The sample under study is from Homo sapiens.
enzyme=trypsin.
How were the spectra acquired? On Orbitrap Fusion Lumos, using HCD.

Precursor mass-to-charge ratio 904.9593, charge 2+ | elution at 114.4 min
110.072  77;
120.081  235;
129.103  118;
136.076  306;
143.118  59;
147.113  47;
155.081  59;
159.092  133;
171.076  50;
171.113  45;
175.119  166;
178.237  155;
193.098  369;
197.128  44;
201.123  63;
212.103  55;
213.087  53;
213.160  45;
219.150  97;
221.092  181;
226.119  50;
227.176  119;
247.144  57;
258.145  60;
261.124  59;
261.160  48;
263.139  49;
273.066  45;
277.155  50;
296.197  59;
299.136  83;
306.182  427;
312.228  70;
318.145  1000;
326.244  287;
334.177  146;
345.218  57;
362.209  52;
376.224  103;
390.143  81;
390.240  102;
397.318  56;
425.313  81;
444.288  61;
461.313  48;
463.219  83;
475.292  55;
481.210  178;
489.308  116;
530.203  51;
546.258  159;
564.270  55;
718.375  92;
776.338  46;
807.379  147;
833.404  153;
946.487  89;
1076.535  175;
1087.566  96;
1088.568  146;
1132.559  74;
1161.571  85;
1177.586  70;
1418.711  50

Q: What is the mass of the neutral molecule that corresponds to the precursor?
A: Take the m/z, subtract 1.00728, multiply what remains by 2, and you get 1807.904 Da.

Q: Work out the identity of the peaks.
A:
147.113 → y1
718.375 → y6
833.404 → y7
946.487 → y8
1132.559 → y9
221.092 → b1
334.177 → b2
463.219 → b3
564.270 → b4
129.103 → y1-H2O
258.145 → y2-H2O
546.258 → b4-H2O
193.098 → a1
306.182 → a2
136.076 → imm Y
159.092 → imm W

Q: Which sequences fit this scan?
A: [+57.0215]-YLETLWLDNTNLEK
Posterior probability: 90%

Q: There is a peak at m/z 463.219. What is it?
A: m/z 463.219, ion b3, the first 3 residues (YLE), charge 1+.

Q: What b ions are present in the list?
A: b1, b2, b3 and b4.

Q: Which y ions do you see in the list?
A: y1, y6, y7, y8 and y9.

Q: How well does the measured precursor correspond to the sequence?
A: The error is +2.7 ppm, given a calculated m/z of 904.9569.